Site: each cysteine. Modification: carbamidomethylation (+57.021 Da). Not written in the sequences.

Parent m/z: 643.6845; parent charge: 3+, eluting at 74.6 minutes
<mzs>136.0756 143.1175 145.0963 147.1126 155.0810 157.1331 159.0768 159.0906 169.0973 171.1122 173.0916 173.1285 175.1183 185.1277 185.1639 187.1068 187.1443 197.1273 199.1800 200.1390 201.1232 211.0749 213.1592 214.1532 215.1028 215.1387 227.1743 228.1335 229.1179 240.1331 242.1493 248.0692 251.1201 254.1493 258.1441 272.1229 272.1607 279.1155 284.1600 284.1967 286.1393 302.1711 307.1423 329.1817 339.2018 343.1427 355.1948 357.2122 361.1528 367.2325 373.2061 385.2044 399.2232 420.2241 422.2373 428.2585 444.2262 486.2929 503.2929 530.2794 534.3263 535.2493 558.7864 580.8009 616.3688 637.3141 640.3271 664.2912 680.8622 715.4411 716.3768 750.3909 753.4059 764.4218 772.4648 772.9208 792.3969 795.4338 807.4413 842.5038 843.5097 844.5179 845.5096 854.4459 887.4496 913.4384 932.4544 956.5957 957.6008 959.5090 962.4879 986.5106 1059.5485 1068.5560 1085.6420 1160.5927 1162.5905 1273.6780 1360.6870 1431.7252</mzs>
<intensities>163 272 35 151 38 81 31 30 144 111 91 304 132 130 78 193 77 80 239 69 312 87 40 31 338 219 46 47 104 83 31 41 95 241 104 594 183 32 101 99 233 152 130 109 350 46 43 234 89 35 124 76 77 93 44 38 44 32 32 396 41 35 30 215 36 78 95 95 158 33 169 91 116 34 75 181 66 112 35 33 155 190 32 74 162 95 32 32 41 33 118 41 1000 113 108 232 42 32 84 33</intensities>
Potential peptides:
  VDGILASITPGLKEDLCK, 0.99
Mods: only the fixed ones; Monoisotopic mass: 1928.0289 Da; Mass error: +1.5 ppm; Intensity explained: 51%; Backbone bonds with an ion: 15 of 17; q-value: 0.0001; Order not shown by the fragments: V1-D2, G11-L12
Ions assigned: y1 = 147.1126; a2 = 187.1068; b2 = 215.1028; internal LAS-H2O = 254.1493; b3 = 272.1229; internal LAS = 272.1607; internal SIT-H2O = 284.1600; internal GIL = 284.1967; internal DGI = 286.1393; internal SIT = 302.1711; y2 = 307.1423; a4 = 357.2122; internal ASIT = 373.2061; b4 = 385.2044; internal DGIL = 399.2232; y3 = 420.2241; y9++ = 530.2794; y4 = 535.2493; y10++ = 580.8009; internal PGLKED = 640.3271; y5 = 664.2912; y12++ = 680.8622; y13++ = 716.3768; y14-NH3++ = 764.4218; y14++ = 772.9208; y6 = 792.3969; y7-H2O = 887.4496; y8 = 962.4879; y9 = 1059.5485; y10 = 1160.5927; y11 = 1273.6780; y12 = 1360.6870; y13 = 1431.7252

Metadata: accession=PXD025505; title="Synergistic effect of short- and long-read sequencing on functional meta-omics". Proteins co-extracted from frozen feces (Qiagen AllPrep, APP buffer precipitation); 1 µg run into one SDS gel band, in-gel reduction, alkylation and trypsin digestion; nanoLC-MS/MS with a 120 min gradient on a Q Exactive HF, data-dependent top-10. Recorded for this sample: organism: human gut metagenome; material: feces; clinical group: healthy; extract: protein fraction from sequential DNA/RNA/protein extraction, in-gel tryptic digest. Cleaved with trypsin. Instrument | Q Exactive HF.